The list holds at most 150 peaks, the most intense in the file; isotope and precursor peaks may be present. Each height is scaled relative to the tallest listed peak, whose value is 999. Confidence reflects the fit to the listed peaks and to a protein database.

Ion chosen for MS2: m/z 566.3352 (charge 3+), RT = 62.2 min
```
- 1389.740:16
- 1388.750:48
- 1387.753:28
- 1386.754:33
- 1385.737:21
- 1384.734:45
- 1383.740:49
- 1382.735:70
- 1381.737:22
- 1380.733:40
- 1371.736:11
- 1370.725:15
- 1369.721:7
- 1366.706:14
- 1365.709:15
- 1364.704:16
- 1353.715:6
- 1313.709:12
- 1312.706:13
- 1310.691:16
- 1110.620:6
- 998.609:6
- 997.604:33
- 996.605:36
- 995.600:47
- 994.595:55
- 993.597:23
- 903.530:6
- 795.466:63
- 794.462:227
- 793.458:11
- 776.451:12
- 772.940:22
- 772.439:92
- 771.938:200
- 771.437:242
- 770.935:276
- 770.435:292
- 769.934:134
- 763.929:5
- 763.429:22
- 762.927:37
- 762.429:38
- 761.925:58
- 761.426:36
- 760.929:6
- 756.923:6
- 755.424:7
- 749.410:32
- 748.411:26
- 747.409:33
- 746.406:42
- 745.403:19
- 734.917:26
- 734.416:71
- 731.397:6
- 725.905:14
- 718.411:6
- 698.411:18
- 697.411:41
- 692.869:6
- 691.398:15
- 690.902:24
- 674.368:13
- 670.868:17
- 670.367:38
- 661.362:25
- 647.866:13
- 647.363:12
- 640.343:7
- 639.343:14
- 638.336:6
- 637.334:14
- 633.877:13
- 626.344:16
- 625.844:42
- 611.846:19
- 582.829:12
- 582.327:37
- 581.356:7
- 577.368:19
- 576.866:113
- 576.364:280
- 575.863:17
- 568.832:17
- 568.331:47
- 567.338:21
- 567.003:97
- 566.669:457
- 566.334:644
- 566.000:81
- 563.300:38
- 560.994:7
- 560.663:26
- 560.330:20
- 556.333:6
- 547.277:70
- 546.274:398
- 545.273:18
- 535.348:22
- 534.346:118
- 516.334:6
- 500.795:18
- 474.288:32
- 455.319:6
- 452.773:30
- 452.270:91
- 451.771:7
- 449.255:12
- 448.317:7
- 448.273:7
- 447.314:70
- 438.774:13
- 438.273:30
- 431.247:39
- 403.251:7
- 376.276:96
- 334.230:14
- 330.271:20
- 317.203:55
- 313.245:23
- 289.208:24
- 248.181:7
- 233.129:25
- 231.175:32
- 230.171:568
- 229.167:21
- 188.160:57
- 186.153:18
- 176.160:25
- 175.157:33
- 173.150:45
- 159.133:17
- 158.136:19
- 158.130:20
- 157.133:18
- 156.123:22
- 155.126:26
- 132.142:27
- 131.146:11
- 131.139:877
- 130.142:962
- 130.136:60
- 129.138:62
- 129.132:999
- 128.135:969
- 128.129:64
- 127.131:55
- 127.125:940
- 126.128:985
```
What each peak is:
reporter ion	126.13
reporter ion	127.13
reporter ion	127.13
reporter ion	128.13
reporter ion	128.14
reporter ion	129.13
reporter ion	129.14
reporter ion	130.14
reporter ion	130.14
reporter ion	131.14
reporter ion	131.15
reporter ion isotope	132.14
intact tag	230.17
intact tag isotope	231.18
a1	289.21
b1	317.20
y1	376.28
a2	403.25
b2	431.25
y2	447.31
y2 isotope	448.32
b4 2+	452.27
b4 2+ isotope	452.77
K(tmt)P internal	455.32
b5 2+	500.80
y3-H2O	516.33
y3	534.35
y3 isotope	535.35
b3	546.27
b3 isotope	547.28
prec-H2O 3+	560.33
prec-NH3 3+	560.66
prec-NH3 3+ isotope	560.99
prec 3+	566.33
prec 3+ isotope	566.67
prec 3+ 2nd isotope	567.00
prec 3+ 3rd isotope	567.34
y6 2+	576.36
y6 2+ isotope	576.87
y6 2+ 2nd isotope	577.37
b6 2+	582.33
b6 2+ isotope	582.83
b7 2+	625.84
b7 2+ isotope	626.34
y7 2+	633.88
b8 2+	661.36
y8 2+	690.90
y8 2+ isotope	691.40
y4	697.41
y4 isotope	698.41
y5-H2O	776.45
y5	794.46
y5 isotope	795.47
b4	903.53
Sequences that fit:
1) (tmt)-SNDK(tmt)PYSAK(tmt), 99%
Theoretical neutral mass: 1695.9764 Da | Error: +4.3 ppm | Backbone bonds with an ion: 8 of 8 | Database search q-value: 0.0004 | Protein's organism: Mus musculus | Measured neutral mass: 1695.984 Da

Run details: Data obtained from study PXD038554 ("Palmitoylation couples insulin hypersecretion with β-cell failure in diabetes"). Taxon: Mus musculus. Sample details: material: pancreatic islets; extract: acyl-RAC palmitoylated protein enrichment. Proteolysis: trypsin. The data come from Q Exactive HF.